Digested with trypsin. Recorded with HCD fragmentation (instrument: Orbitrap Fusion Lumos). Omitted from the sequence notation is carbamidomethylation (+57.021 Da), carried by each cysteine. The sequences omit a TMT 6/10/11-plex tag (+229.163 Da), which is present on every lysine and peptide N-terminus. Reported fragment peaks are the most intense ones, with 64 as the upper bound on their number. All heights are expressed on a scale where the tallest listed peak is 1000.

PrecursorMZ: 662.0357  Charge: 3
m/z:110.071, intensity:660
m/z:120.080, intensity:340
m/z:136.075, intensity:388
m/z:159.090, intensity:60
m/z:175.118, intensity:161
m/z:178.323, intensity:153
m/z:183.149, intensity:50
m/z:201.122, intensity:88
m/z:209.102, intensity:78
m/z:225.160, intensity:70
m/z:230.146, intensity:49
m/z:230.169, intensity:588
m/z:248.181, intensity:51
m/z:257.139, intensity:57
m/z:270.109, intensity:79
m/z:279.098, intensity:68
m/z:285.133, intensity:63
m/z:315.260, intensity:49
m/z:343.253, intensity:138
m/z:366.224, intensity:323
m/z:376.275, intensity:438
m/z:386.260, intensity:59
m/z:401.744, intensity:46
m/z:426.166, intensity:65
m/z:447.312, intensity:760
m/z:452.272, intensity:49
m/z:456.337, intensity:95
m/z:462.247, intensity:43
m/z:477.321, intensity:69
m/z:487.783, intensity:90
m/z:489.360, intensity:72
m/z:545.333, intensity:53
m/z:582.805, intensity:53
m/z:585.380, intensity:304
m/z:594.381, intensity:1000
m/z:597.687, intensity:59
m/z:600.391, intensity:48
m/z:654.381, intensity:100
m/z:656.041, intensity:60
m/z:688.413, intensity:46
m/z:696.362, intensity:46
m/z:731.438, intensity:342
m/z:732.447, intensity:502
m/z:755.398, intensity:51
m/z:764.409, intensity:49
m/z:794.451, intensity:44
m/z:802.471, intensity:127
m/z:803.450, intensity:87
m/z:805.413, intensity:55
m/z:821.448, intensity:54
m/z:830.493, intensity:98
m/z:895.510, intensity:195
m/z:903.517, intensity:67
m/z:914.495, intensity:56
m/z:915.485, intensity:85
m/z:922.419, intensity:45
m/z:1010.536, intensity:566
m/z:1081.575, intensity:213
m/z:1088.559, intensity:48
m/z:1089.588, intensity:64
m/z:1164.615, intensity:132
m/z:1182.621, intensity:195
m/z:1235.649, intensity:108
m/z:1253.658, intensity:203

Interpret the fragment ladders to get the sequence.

For the precursor at m/z 662.0357 in charge state 3+, the neutral mass is 1983.085 Da.

From a start of water plus a proton (19.018), the y ions read from the C-terminal end:
y1 376.275: +357.257 = K(+229.16)
y2 447.312: +71.037 = A
y3 594.381: +147.069 = F
y4 731.438: +137.057 = H
y5 802.471: +71.033 = A
y6 903.517: +101.046 = T
y? 1089.588: +186.071 = a gap, perhaps W, or A + D, or E + G
Interval from the last y ion to the full peptide (MH+): 894.50 = a gap that this step does not resolve

b ions, from the N-terminus, starting at a proton (1.007):
b1 343.253: +342.246 = L/I with the terminal +229.16
b2 456.337: +113.084 = L/I
b3 585.380: +129.043 = E
b4 732.447: +147.067 = F
b5 895.510: +163.063 = Y
b6 1010.536: +115.026 = D
b7 1081.575: +71.039 = A
b8 1182.621: +101.046 = T
b9 1253.658: +71.037 = A

The peptide matched here is LLEFYDATAHFAK; its mass is calculated as 1983.087 Da. The ladders do not distinguish L from I.

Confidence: very high
Explained peaks:
110.07,H immonium
120.08,F immonium
136.08,Y immonium
209.10,internal AH
230.17,tag ion
257.14,internal HF-CO
279.10,internal YD
285.13,internal HF
315.26,a1
343.25,b1
366.22,y4 2+
376.28,y1
401.74,y5 2+
426.17,internal FYD
447.31,y2
456.34,b2
487.78,y7 2+
585.38,b3
594.38,y3
731.44,y4
732.45,b4
802.47,y5
895.51,b5
903.52,y6
1010.54,b6
1081.58,b7
1089.59,y8
1164.62,b8-H2O
1182.62,b8
1235.65,b9-H2O
1253.66,b9